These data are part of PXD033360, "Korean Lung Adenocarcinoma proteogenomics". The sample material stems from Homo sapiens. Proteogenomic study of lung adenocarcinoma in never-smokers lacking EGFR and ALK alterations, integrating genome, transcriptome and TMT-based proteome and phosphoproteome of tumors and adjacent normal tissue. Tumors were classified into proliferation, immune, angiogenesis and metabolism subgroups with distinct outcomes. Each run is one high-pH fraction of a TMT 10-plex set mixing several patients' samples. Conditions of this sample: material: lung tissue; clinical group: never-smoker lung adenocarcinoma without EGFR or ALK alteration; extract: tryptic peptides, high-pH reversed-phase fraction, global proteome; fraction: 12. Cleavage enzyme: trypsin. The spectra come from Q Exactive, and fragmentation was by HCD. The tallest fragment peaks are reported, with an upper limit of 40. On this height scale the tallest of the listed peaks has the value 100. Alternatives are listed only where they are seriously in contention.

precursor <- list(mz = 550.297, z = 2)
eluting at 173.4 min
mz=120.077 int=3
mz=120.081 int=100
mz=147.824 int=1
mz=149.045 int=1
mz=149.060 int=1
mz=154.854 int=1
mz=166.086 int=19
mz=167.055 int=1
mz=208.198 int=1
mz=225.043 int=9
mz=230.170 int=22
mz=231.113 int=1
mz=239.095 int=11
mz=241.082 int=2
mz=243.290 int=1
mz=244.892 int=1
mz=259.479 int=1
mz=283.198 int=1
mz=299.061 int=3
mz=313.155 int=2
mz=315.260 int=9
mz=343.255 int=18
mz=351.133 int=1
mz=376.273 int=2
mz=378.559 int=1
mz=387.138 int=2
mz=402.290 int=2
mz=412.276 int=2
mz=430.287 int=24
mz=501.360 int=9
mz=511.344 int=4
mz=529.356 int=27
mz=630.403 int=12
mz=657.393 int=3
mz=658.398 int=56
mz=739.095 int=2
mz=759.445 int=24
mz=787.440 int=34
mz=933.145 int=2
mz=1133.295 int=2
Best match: (tmt)-LSVEEFF
Est. probability: 99%
Modifications: a TMT 6/10/11-plex tag on the N-terminus | Elemental formula: C50[13C]4H79N8[15N]O15 | Monoisotopic mass: 1098.5800 Da | Explained intensity: 86%
Marked peaks:
mz=120.077 int=3 ?
mz=120.081 int=100 imm(F)
mz=147.824 int=1 ?
mz=149.045 int=1 ?
mz=149.060 int=1 ?
mz=154.854 int=1 ?
mz=166.086 int=19 y1
mz=167.055 int=1 ?
mz=208.198 int=1 ?
mz=225.043 int=9 ?
mz=230.170 int=22 tag ion
mz=231.113 int=1 ?
mz=239.095 int=11 ?
mz=241.082 int=2 ?
mz=243.290 int=1 ?
mz=244.892 int=1 ?
mz=259.479 int=1 ?
mz=283.198 int=1 ?
mz=299.061 int=3 ?
mz=313.155 int=2 y2
mz=315.260 int=9 a1
mz=343.255 int=18 b1
mz=351.133 int=1 ?
mz=376.273 int=2 ?
mz=378.559 int=1 ?
mz=387.138 int=2 ?
mz=402.290 int=2 a2
mz=412.276 int=2 b2-H2O
mz=430.287 int=24 b2
mz=501.360 int=9 a3
mz=511.344 int=4 b3-H2O
mz=529.356 int=27 b3
mz=630.403 int=12 a4
mz=657.393 int=3 ?
mz=658.398 int=56 b4
mz=739.095 int=2 ?
mz=759.445 int=24 a5
mz=787.440 int=34 b5
mz=933.145 int=2 ?
mz=1133.295 int=2 ?